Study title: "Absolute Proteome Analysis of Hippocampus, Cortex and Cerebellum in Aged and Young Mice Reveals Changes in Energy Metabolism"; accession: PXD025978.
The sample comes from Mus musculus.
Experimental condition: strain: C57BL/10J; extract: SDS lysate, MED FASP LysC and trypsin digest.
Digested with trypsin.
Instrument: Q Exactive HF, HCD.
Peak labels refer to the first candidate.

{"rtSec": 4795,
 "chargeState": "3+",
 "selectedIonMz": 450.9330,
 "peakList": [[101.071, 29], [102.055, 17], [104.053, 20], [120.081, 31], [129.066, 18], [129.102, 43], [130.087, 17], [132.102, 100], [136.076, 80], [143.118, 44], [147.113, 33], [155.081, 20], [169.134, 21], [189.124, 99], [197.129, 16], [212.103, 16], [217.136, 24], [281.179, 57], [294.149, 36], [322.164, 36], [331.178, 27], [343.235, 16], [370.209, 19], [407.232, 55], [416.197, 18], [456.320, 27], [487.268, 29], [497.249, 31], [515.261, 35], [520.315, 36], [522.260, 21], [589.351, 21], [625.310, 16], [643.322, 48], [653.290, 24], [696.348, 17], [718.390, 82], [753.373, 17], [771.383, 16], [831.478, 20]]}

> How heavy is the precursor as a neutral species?
1349.777 Da = 3 × (m/z − 1.00728).

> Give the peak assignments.
imm E 102.055, imm M 104.053, y1-H2O+ 129.102, y1-NH3+ 130.087, imm Y 136.076, y1+ 147.113, y2+ 294.149, y3-CH4SO+ 343.235, y3+ 407.232, y4-CH4SO+ 456.320, y4+ 520.315, b5+ 589.351, b6+ 718.390, b7+ 831.478

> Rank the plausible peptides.
YGRIVEILLM[+15.9949]K
Probability correct: 99%
Alternatives: none close
Probable second peptide in the scan: GPGFGVQAGL, 2+, precursor 451.74. Ions: y1+ 132.102, b2+ 155.081, y2+ 189.124, b3+ 212.103, b5+ 416.197, b6+ 515.261, b7+ 643.322, b9+ 771.383